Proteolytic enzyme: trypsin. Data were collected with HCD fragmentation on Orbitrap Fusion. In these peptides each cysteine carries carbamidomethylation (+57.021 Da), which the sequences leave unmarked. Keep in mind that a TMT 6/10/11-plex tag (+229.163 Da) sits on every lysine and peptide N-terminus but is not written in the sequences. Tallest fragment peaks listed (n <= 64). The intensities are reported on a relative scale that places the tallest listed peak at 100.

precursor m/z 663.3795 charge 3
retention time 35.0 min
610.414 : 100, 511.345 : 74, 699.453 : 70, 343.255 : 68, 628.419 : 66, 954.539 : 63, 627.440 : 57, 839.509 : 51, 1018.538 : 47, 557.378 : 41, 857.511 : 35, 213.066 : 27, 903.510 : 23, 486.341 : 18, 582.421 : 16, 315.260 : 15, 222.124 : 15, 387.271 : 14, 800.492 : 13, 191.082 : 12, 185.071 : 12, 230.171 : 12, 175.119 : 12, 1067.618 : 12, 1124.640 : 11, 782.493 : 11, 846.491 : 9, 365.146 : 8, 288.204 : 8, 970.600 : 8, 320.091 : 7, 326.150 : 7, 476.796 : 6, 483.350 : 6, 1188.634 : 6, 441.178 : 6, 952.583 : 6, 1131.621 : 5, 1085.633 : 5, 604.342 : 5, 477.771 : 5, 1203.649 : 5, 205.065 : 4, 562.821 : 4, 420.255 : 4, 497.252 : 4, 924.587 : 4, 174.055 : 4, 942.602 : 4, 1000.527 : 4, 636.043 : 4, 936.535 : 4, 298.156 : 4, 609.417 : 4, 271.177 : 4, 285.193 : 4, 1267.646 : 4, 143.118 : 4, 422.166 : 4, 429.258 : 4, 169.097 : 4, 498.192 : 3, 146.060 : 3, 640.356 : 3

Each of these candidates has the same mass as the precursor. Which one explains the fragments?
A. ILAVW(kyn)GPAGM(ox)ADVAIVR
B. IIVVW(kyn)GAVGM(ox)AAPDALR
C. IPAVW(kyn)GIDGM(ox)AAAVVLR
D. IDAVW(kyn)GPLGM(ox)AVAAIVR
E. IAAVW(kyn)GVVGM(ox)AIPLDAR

Selected: C, IPAVW(kyn)GIDGM(ox)AAAVVLR.

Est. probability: 90%
Explained peaks:
- y1, 175.119
- y2, 288.204
- y3, 387.271
- y4, 486.341
- y5, 557.378
- y6, 628.419
- y7, 699.453
- y8, 846.491
- y9, 903.510
- y10, 1018.538
- y11, 1131.621
- y12, 1188.634
- b1, 343.255
- b3, 511.345
- b4, 610.414
- b5, 800.492
- b6, 857.511
- b7, 970.600
- y2-NH3, 271.177
- y8-CH4SO, 782.493
- y9-CH4SO, 839.509
- y10-CH4SO, 954.539
- y10-H2O, 1000.527
- b7-H2O, 952.583
- b8-H2O, 1067.618
- b9-H2O, 1124.640
- a1, 315.260
- a3, 483.350
- a4, 582.421
- a7, 942.602
- int. PA, 169.097
- int. GM(ox), 205.065
- int. DGM(ox), 320.091
- cleaved tag, 230.171